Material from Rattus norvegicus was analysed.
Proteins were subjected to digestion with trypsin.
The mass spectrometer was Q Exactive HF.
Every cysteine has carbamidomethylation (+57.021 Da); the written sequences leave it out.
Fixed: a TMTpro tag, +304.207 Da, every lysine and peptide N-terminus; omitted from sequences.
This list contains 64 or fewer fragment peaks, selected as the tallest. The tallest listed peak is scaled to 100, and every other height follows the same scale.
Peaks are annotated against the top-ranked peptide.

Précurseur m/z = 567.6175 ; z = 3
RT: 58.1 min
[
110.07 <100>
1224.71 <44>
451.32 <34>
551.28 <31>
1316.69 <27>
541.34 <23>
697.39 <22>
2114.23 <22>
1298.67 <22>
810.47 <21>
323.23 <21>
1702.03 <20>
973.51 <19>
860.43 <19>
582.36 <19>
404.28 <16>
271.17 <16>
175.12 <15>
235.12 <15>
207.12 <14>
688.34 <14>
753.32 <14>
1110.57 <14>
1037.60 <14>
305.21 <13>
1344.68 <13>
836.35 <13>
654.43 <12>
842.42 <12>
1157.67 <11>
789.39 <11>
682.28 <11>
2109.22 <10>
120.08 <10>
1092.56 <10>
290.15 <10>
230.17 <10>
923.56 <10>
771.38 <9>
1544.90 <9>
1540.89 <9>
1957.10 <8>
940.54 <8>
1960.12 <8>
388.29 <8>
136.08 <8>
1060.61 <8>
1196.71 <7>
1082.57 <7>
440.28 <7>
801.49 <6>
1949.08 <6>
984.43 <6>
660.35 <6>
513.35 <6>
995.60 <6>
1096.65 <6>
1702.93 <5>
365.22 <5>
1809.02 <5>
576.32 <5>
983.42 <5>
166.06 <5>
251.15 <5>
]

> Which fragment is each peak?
{"175.12": "y1", "290.15": "y2", "682.28": "y6", "753.32": "y7", "404.28": "b1", "541.34": "b2", "271.17": "b2^2", "654.43": "b3", "801.49": "b4", "836.35": "y8-64", "983.42": "y9-64", "513.35": "a2", "110.07": "Imm-H", "120.08": "Imm-F", "136.08": "Imm-Y", "305.21": "tag ion"}

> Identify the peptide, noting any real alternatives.
#1 VHLFM(+15.99)AGGYDDR	high, 99%

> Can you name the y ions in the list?
y1, y2, y6 and y7.

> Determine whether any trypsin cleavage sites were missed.
None present.

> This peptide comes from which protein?
Alpha-1,3/1,6-mannosyltransferase ALG2 (Alg2, A6KJG8), residues 262 to 273.

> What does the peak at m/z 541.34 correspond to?
m/z 541.34 is due to b2, that is, the first 2 residues (VH), charge 1+.